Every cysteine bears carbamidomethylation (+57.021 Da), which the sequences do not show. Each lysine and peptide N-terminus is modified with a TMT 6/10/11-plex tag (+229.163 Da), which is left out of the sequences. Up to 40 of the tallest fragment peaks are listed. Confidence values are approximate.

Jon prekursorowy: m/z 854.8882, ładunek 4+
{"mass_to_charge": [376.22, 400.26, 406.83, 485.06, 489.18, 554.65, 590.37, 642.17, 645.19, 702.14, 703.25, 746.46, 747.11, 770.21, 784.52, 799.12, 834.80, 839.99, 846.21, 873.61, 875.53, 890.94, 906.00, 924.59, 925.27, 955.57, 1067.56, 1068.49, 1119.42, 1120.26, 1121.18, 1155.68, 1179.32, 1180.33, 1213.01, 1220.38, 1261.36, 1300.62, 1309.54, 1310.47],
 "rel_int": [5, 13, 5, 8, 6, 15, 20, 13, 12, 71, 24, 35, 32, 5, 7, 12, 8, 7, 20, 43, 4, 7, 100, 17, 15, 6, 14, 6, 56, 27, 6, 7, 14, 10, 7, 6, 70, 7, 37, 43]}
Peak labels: 642.17 is y11++ | 784.52 is y13++ | 890.94 is y15++ | 955.57 is y16++ | 1119.42 is y19++ | 746.46 is y19+++ | 770.21 is y20+++ | 1261.36 is y22++ | 1309.54 is y23++ | 873.61 is y23+++ | 906.00 is y24+++ | 485.06 is b3 | 645.19 is b4 | 702.14 is b5 | 799.12 is b6 | 400.26 is b6++ | 554.65 is b9++ | 1179.32 is b10 | 590.37 is b10++ | 875.53 is b15++ | 925.27 is b16++ | 1067.56 is b18++ | 834.80 is y14++ or y22-H2O+++ | 703.25 is b5 isotope | 1180.33 is b10 isotope
Sequence: LAACGPPPDAPCAELVREPGCGCCSVCAR (prob. 90%)
PTMs: only the fixed ones
Molecular formula: C135[13C]4H227N42[15N]O45S6
Calculated monoisotopic mass: 3415.5225 Da
Precursor mass error: +0.3 ppm
Explained intensity: 76%
Backbone bonds with an ion: 12 of 28
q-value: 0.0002
Observed mass: 3415.524 Da

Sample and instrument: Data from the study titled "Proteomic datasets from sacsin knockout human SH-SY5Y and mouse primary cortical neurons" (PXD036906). The sample originates from Mus musculus. Digestion enzyme: trypsin. The method of fragmentation was CID. MS2 resolution: low (0.5 m/z tolerance).